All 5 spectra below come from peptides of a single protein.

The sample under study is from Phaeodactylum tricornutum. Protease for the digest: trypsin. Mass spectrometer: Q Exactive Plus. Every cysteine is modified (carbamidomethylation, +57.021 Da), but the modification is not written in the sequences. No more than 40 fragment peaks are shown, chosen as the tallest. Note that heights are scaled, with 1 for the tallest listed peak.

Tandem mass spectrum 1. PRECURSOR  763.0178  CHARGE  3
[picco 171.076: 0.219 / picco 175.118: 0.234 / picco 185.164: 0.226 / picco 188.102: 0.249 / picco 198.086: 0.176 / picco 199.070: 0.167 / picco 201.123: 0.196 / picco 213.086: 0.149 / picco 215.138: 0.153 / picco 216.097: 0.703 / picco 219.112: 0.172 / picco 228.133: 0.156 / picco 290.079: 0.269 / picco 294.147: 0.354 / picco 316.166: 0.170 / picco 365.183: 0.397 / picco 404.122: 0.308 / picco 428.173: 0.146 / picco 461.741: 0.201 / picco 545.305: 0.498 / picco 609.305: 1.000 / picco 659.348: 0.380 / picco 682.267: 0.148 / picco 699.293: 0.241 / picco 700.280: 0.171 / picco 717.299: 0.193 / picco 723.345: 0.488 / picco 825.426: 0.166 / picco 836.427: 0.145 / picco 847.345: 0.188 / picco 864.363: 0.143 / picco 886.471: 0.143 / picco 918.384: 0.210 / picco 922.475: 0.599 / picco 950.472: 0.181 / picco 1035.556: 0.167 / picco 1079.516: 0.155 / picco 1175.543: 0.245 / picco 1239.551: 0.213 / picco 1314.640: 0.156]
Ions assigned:
294.147: y2 +M(+15.99)K
365.183: y3 +A
609.305: y5 +PF
723.345: y6 +N
836.427: y7 +I
950.472: y8 +N
1079.516: y9 +E
1239.551: y10 +C
216.097: b2 +NT
717.299: b7
864.363: b8 +F
545.305: y5-CH4SO
659.348: y6-CH4SO
886.471: y8-CH4SO
1175.543: y10-CH4SO
198.086: b2-H2O
199.070: b2-NH3
699.293: b7-H2O
700.280: b7-NH3
847.345: b8-NH3
918.384: b9-NH3
188.102: a2
219.112: internal AF
228.133: internal NI
290.079: internal CE
316.166: internal PFA
404.122: internal CEN
Candidate: NTAEETAFAICENINPFAM(+15.99)K
Certainty: 0.99

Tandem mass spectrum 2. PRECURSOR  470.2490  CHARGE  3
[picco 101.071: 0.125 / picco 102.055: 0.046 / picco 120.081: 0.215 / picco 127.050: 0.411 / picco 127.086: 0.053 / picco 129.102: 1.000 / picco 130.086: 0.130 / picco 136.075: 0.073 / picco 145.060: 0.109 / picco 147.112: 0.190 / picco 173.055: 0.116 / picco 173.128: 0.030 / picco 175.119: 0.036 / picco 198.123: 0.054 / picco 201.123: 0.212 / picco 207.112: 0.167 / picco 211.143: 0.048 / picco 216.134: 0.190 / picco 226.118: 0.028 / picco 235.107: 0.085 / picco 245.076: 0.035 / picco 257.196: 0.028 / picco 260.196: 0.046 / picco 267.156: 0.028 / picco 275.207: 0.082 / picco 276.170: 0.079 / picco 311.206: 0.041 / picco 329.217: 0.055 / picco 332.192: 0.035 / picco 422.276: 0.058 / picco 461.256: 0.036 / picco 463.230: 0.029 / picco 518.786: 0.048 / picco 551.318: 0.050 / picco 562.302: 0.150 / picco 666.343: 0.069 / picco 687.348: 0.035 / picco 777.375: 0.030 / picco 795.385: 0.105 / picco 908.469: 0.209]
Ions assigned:
147.112: y1 +K
275.207: y2 +K
422.276: y3 +F
551.318: y4 +E
666.343: y5 +D
795.385: y6 +E
908.469: y7 +L
518.786: y8²⁺ +K
562.302: y9²⁺ +S
173.055: b2 +GD
129.102: y1-H2O
130.086: y1-NH3
257.196: y2-H2O
267.156: y4-H2O²⁺
777.375: y6-H2O
145.060: a2
311.206: internal ISK-H2O
329.217: internal ISK
102.055: Imm-E
120.081: Imm-F
Candidate: GDISKLEDEFKK
Certainty: 0.99

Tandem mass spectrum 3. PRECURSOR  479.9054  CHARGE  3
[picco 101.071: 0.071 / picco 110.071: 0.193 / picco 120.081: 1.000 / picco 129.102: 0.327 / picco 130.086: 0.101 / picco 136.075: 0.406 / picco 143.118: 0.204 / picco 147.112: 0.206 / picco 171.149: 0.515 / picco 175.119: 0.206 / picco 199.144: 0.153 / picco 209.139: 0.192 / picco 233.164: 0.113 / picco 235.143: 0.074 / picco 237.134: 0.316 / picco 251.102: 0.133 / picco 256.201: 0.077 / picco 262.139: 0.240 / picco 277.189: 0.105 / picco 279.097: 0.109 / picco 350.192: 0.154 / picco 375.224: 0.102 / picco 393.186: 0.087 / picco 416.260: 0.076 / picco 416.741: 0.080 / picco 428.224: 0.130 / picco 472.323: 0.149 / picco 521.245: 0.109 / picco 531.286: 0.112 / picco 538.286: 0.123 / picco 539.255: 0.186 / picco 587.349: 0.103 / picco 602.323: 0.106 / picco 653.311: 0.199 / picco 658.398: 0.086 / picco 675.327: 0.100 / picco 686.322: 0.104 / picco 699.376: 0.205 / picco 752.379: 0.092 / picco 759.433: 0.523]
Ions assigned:
147.112: y1 +K
262.139: y2 +D
375.224: y3 +L
538.286: y4 +Y
653.311: y5 +D
752.379: y6 +V
237.134: b2 +HV
539.255: b5 +SSQ
686.322: b6 +F
129.102: y1-H2O
130.086: y1-NH3
393.186: b4-H2O
521.245: b5-H2O
209.139: a2
251.102: internal DY-CO
279.097: internal DY
101.071: Imm-Q
110.071: Imm-H
120.081: Imm-F
136.075: Imm-Y
Candidate: HVSSQFVDYLDK
Certainty: 0.99
Another precursor seems to contribute: LFPADAVAR (2+, m/z 480.27): y1 175.119, y4 416.260, y5 531.286, y6 602.323, y7 699.376

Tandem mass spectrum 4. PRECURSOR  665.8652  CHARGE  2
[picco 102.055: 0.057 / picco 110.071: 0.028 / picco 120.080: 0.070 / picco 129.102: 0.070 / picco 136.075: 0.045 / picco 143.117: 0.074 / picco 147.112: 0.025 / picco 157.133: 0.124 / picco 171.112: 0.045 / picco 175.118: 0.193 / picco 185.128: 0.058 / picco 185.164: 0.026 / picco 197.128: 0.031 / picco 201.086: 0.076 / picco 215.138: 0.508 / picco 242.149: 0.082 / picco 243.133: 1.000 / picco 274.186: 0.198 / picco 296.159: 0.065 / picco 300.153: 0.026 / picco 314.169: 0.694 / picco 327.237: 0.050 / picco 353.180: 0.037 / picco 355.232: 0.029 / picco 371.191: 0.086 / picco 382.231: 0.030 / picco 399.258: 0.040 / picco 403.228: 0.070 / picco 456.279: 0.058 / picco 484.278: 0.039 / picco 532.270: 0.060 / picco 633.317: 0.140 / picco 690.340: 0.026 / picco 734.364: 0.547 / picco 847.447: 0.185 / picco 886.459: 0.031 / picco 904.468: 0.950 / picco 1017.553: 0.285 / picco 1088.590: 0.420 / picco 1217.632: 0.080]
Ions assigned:
175.118: y1 +R
274.186: y2 +V
403.228: y3 +E
532.270: y4 +E
633.317: y5 +T
734.364: y6 +T
847.447: y7 +I
904.468: y8 +G
1017.553: y9 +L
1088.590: y10 +A
1217.632: y11 +E
243.133: b2 +IE
314.169: b3 +A
484.278: b5 +LG
886.459: y8-H2O
296.159: b3-H2O
215.138: a2
456.279: a5
143.117: internal LG-CO
157.133: internal AL-CO
171.112: internal LG
185.128: internal AL
201.086: internal EA
242.149: internal ALG
355.232: internal ALGI
371.191: internal EALG
102.055: Imm-E
Candidate: IEALGITTEEVR
Certainty: 0.99

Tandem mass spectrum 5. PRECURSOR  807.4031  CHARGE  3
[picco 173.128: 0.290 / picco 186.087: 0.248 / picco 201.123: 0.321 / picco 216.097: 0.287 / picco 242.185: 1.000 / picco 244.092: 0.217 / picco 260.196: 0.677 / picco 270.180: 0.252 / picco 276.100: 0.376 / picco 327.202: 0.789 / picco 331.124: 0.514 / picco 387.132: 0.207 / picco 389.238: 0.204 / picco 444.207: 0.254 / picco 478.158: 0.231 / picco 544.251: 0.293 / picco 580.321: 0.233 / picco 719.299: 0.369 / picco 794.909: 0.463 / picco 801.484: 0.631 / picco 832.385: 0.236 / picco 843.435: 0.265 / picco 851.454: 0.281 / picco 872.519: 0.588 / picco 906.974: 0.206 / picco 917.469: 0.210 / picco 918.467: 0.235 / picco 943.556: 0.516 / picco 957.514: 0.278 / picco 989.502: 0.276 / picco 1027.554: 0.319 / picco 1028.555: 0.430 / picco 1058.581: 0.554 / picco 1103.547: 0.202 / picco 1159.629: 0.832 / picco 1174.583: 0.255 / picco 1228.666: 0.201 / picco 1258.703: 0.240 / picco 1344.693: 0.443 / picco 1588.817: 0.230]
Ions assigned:
260.196: y2 +IK
389.238: y3 +E
801.484: y7
872.519: y8 +A
943.556: y9 +A
1058.581: y10 +D
1159.629: y11 +T
580.321: y11²⁺
1258.703: y12 +V
1588.817: y15 +NTD
794.909: y15²⁺
851.454: y16²⁺ +I
201.123: b2 +IS
444.207: b4 +DQ
719.299: b6 +M(+15.99)Q
832.385: b7 +I
242.185: y2-H2O
906.974: y17-NH3²⁺
173.128: a2
216.097: internal NT
244.092: internal DQ
276.100: internal QM(+15.99)
331.124: internal SDQ
478.158: internal SDQM(+15.99)
Candidate: ISDQM(+15.99)QINTDVTDAAGNKIEIK
Certainty: 0.99

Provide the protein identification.
ABC transporter domain-containing protein (PHATRDRAFT_27838, B7G0T6).

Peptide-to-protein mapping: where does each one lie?
NTAEETAFAICENINPFAMK (92-111), GDISKLEDEFKK (316-327), HVSSQFVDYLDK (366-377), IEALGITTEEVR (497-508), ISDQMQINTDVTDAAGNKIEIK (977-998).

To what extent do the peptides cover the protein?
The peptides include 78 of the 1040 residues of the protein (8%).